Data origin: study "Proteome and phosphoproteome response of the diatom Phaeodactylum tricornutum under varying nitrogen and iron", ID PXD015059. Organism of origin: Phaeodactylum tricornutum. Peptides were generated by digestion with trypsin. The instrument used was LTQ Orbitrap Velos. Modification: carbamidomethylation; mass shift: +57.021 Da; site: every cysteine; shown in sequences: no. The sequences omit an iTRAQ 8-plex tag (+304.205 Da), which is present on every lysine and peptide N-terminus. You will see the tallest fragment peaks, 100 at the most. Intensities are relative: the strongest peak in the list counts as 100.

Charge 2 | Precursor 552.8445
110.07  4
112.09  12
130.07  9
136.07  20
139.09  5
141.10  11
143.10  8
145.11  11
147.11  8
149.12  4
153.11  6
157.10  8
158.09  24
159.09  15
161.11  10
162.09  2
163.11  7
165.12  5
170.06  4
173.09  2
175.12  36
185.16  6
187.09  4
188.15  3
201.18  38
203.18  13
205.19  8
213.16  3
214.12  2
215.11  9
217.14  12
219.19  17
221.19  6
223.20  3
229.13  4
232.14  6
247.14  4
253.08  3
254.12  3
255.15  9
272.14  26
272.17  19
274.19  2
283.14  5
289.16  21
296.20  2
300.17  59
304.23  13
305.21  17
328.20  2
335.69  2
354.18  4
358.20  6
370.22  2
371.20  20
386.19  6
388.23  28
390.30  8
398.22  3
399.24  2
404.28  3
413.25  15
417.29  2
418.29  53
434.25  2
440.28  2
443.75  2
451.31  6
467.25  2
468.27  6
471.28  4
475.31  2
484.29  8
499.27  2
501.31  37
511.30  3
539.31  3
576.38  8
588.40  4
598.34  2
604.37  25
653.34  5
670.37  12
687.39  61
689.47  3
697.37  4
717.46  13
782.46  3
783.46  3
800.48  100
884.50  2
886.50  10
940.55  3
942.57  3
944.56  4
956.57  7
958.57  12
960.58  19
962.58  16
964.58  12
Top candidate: LWLVGGR
ID confidence: very strong
Mods: only the fixed ones | Formula: C45[13C]7H85N14[15N]O11 | Theoretical neutral mass: 1103.6758 Da | Error: -1.2 ppm | Protein: Kelch repeat protein (PHATRDRAFT_49881, B7GC67) | Protein's organism: Phaeodactylum tricornutum | Observed mass: 1103.674 Da | Order not fixed by the main ion series: none
Interpreted peaks: 112.09 imm. R-NH3, 158.09 y1-NH3, 159.09 imm. W, 175.12 y1, 214.12 internal-VGG, 215.11 y2-NH3, 232.14 y2, 272.14 y3-NH3, 289.16 y3, 335.69 y6-NH3 2+, 370.22 y4-H2O, 371.20 y4-NH3, 388.23 y4, 390.30 a1, 399.24 internal-WLV, 418.29 b1, 484.29 y5-NH3, 501.31 y5, 576.38 a2, 604.37 b2, 670.37 y6-NH3, 687.39 y6, 717.46 b3